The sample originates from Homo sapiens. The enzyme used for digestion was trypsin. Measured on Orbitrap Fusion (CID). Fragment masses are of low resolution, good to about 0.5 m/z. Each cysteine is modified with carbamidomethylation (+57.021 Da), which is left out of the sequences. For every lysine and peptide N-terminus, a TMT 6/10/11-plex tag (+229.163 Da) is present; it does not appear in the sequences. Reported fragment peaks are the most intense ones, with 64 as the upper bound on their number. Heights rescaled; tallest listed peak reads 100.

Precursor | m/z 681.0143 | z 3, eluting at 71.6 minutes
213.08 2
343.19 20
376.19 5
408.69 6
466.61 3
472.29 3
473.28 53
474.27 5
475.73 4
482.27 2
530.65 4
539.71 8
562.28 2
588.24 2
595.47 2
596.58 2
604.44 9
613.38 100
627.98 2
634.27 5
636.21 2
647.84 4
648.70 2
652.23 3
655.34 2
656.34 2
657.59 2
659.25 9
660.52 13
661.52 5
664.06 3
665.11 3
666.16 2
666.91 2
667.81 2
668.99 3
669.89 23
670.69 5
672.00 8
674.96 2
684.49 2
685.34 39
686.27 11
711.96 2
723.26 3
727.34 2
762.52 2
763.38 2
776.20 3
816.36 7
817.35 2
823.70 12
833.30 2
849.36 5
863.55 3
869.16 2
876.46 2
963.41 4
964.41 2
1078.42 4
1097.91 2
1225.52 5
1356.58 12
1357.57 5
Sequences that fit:
1. SESTSGATQFMPDPK (0.99)
PTMs: only the fixed ones | Bond coverage: 10 of 14 | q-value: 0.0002 | Source protein: MICOS complex subunit MIC27 (APOOL, Q6UXV4) | Taxon: Homo sapiens | Order not shown by the fragments: S1-T4, G6-A7
Identified fragments:
213.08 2 unassigned
343.19 20 y4^2+
376.19 5 y1
408.69 6 y5^2+
466.61 3 unassigned
472.29 3 unassigned
473.28 53 y2
474.27 5 y2 iso1
475.73 4 b8^2+
482.27 2 y6^2+
530.65 4 unassigned
539.71 8 b9^2+
562.28 2 unassigned
588.24 2 unassigned
595.47 2 unassigned
596.58 2 unassigned
604.44 9 b10-H2O^2+
613.38 100 b10^2+
627.98 2 unassigned
634.27 5 b4
636.21 2 unassigned
647.84 4 unassigned
648.70 2 unassigned
652.23 3 unassigned
655.34 2 unassigned
656.34 2 unassigned
657.59 2 unassigned
659.25 9 unassigned
660.52 13 y10^2+
661.52 5 unassigned
664.06 3 unassigned
665.11 3 unassigned
666.16 2 unassigned
666.91 2 unassigned
667.81 2 unassigned
668.99 3 unassigned
669.89 23 b11-H2O^2+
670.69 5 unassigned
672.00 8 unassigned
674.96 2 unassigned
684.49 2 unassigned
685.34 39 y4
686.27 11 y4 iso1
711.96 2 unassigned
723.26 3 unassigned
727.34 2 b12^2+
762.52 2 unassigned
763.38 2 unassigned
776.20 3 unassigned
816.36 7 y5
817.35 2 y5 iso1
823.70 12 unassigned
833.30 2 b14^2+
849.36 5 b7
863.55 3 unassigned
869.16 2 unassigned
876.46 2 unassigned
963.41 4 y6
964.41 2 y6 iso1
1078.42 4 b9
1097.91 2 unassigned
1225.52 5 b10
1356.58 12 b11
1357.57 5 b11 iso1